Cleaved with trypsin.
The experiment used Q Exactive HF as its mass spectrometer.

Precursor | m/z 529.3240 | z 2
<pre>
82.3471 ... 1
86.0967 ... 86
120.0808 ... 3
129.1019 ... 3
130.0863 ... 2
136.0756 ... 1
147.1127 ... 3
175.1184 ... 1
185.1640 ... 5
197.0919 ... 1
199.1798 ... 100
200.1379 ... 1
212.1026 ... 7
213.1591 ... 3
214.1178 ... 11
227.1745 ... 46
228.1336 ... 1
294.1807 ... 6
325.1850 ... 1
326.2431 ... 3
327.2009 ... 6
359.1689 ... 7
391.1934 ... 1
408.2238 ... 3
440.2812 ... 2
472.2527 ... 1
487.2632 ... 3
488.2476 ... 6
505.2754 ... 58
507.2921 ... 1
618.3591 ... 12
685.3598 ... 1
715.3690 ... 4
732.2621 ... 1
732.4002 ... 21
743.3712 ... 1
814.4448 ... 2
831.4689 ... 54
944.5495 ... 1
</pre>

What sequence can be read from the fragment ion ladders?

Precursor m/z = 529.3240, charge = 2+, neutral mass = 1056.633 Da.

We read the y series from the C-terminus, starting from water plus a proton (19.018):
y1 147.1127: +128.0949 = K
y2 294.1807: +147.0680 = F
y3 408.2238: +114.0431 = N
y4 505.2754: +97.0516 = P
y5 618.3591: +113.0837 = L/I
y6 732.4002: +114.0411 = N
y7 831.4689: +99.0687 = V
y8 944.5495: +113.0806 = L/I
From the end of the y ladder to the whole peptide (MH+): 113.09 = L/I

Starting from a proton (1.007), the b series reads from the N-terminus:
b2 227.1745: +226.1672 = a mass that would fit L/I + L/I
b3 326.2431: +99.0686 = V
b4 440.2812: +114.0381 = N

The sequence assigned to this spectrum is LIVNLPNFK, and its computed mass is 1056.633 Da. Caveat: nothing in these steps tells L from I.

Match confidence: 0.99
Peak annotations:
a2+ 199.1798
imm L/I 86.0967
y4+ 505.2754
y7+ 831.4689
b2+ 227.1745
y6+ 732.4002
y5+ 618.3591
internal-VN 214.1178
internal-PN 212.1026
internal-PNF 359.1689
internal-IVN 327.2009
y2+ 294.1807
y4-NH3+ 488.2476
internal-IV-CO 185.1640
y6-NH3+ 715.3690
y1+ 147.1127
y3+ 408.2238
imm F 120.0808
internal-IV 213.1591
y1-H2O+ 129.1019
b3+ 326.2431
y4-H2O+ 487.2632
b4+ 440.2812
y1-NH3+ 130.0863
y7-NH3+ 814.4448
internal-NL-CO 200.1379
y8+ 944.5495
internal-NLP 325.1850
internal-NL 228.1336
y3-NH3+ 391.1934
internal-LPNF 472.2527